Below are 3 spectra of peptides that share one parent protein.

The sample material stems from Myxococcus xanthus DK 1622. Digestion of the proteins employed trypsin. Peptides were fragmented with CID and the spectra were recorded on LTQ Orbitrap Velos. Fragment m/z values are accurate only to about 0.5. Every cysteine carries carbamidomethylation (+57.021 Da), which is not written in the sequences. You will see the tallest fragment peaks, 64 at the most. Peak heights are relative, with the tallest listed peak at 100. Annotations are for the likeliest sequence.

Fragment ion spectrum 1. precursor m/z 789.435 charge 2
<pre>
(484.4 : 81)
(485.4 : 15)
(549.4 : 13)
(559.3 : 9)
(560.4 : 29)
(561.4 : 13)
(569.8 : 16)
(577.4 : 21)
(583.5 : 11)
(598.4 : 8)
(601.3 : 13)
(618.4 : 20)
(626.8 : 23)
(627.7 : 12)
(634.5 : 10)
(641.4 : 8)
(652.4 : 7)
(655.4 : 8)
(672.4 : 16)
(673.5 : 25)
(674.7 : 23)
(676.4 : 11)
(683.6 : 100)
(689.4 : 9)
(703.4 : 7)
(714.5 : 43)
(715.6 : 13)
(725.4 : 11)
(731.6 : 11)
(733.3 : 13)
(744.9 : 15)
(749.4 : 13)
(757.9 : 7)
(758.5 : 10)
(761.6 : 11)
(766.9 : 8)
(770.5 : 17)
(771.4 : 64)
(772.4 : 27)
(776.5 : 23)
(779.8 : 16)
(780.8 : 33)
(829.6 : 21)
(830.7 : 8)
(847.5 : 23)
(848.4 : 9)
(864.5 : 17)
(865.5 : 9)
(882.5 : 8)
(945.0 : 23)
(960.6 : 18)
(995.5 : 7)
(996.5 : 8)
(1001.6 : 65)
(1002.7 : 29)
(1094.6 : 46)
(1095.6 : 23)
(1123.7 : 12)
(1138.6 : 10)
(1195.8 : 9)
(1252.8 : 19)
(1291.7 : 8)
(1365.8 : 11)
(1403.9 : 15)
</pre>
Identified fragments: 484.4 -> y4, 583.5 -> y5 +V, 714.5 -> y6 +M, 829.6 -> y7 +D, 1001.6 -> y9 +GD, 1138.6 -> y10 +H, 1195.8 -> y11 +G, 598.4 -> y11(2+), 1252.8 -> y12 +G, 1365.8 -> y13 +L, 683.6 -> y13(2+), 733.3 -> y14(2+) +V, 577.4 -> b6, 634.5 -> b7 +G, 749.4 -> b8 +D, 864.5 -> b9 +D, 995.5 -> b10 +M, 1094.6 -> b11 +V, 1403.9 -> b14 +PLV, 731.6 -> b8-18, 549.4 -> a6, 780.8 -> prec-18(2+), 485.4 -> y4 M+1, 715.6 -> y6 M+1, 830.7 -> y7 M+1, 865.5 -> b9 M+1, 1002.7 -> y9 M+1, 1095.6 -> b11 M+1
Match: LVLGGHGDDMVPLVR
Certainty: very high, 99%
Not ruled out: n/a

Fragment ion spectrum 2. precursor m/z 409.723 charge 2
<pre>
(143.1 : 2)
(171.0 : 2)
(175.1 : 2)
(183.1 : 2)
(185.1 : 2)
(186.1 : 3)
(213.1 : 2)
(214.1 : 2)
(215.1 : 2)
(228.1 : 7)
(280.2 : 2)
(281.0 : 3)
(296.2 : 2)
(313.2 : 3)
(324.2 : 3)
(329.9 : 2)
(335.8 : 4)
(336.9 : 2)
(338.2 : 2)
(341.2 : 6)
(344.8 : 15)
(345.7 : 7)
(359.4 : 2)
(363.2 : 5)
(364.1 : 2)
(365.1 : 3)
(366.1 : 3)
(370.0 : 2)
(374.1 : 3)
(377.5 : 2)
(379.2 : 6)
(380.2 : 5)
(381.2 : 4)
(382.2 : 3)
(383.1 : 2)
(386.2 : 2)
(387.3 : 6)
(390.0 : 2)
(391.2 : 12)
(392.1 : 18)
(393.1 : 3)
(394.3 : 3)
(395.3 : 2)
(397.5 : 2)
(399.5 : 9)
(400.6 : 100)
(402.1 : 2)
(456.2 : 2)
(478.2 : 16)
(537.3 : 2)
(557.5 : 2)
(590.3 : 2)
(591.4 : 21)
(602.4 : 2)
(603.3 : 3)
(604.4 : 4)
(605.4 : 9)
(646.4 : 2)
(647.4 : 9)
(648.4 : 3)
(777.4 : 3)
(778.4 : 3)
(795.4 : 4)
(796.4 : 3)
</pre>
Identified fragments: 175.1 -> y1 +R, 363.2 -> y3 +TS, 478.2 -> y4 +D, 591.4 -> y5 +L, 228.1 -> b3 +AGV, 341.2 -> b4 +L, 456.2 -> b5 +D, 313.2 -> a4, 400.6 -> prec-18(2+)
Match: AGVLDTSR
Certainty: very high, 99%
Not ruled out: n/a

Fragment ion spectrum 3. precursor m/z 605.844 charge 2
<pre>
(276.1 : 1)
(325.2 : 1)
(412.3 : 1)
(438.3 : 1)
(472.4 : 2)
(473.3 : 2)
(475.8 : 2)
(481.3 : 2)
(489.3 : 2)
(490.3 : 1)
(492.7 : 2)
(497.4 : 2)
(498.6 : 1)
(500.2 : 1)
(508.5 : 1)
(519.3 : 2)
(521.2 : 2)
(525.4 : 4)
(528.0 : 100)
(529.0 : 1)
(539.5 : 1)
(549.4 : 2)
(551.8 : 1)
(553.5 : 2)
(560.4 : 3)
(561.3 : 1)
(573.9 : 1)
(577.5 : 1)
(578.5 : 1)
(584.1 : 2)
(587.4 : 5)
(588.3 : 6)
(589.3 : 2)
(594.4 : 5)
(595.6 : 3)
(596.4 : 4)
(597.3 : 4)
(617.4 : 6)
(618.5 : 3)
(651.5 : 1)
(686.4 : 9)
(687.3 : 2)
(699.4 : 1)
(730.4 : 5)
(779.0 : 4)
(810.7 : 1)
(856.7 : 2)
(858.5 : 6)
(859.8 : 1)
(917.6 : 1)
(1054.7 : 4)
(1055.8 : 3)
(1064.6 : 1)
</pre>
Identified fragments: 489.3 -> y5, 560.4 -> y6 +A, 617.4 -> y7 +G, 730.4 -> y8 +I, 858.5 -> y9 +Q, 1054.7 -> y11 +PV, 528.0 -> y11(2+), 481.3 -> b5, 594.4 -> b6 +I, 618.5 -> y7 M+1, 1055.8 -> y11 M+1
Match: GVPVQIGAGGVEK
Certainty: very high, 99%
Not ruled out: n/a

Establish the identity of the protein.
Malate dehydrogenase (mdh, Q6ZZC6).

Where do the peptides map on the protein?
AGVLDTSR (150-157), LVLGGHGDDMVPLVR (176-190), GVPVQIGAGGVEK (272-284).

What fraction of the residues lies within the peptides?
36 of 314 amino acid residues (11%).